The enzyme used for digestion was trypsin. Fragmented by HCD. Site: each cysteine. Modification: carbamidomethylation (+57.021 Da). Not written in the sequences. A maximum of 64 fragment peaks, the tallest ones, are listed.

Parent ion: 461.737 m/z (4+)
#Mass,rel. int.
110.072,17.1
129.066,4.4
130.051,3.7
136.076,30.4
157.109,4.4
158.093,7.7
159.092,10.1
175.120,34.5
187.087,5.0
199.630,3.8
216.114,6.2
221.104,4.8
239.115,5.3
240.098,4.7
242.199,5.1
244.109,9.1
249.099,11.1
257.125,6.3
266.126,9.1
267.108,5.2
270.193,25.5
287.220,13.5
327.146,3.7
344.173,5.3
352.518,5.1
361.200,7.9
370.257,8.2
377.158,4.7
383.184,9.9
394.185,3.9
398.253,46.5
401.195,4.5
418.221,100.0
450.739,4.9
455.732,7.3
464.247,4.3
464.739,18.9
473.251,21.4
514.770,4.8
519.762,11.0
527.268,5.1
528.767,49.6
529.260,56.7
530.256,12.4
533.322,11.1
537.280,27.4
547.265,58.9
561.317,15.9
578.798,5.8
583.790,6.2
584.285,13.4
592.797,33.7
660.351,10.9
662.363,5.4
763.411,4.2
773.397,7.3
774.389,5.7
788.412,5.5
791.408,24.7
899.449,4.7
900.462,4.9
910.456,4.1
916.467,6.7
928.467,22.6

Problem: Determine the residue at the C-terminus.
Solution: Arginine, R.

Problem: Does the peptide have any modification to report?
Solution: Modifications to report: none.

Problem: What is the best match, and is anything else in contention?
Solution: RLQYTEHQQLEGWR - high

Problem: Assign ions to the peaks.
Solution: y3 = 418.22, y4 = 547.27, b8(2+) = 528.77, b3 = 398.25, y1 = 175.12, b9(2+) = 592.80, Y immonium = 136.08, b2 = 270.19, b6 = 791.41, b7 = 928.47, b7(2+) = 464.74, H immonium = 110.07, b4 = 561.32, b9-NH3(2+) = 584.29, int(EH-H2O) = 249.10, a4 = 533.32, b8-H2O(2+) = 519.76, y5 = 660.35, W immonium = 159.09, int(GW) = 244.11, int(HQ) = 266.13, a3 = 370.26, y2 = 361.20, y1-NH3 = 158.09, b6-H2O = 773.40, b7-H2O(2+) = 455.73, y7 = 916.47, int(QQ) = 257.13, int(GW-CO) = 216.11, b9-H2O(2+) = 583.79, b6-NH3 = 774.39, y6 = 788.41, b5 = 662.36, int(EH-CO) = 239.12, y2-NH3 = 344.17, int(EH) = 267.11, a2 = 242.20, y8(2+) = 527.27, y7-NH3 = 899.45, y3-NH3 = 401.20, y1-H2O = 157.11, a6 = 763.41, b7-H2O = 910.46, int(HQQ) = 394.19, b3(2+) = 199.63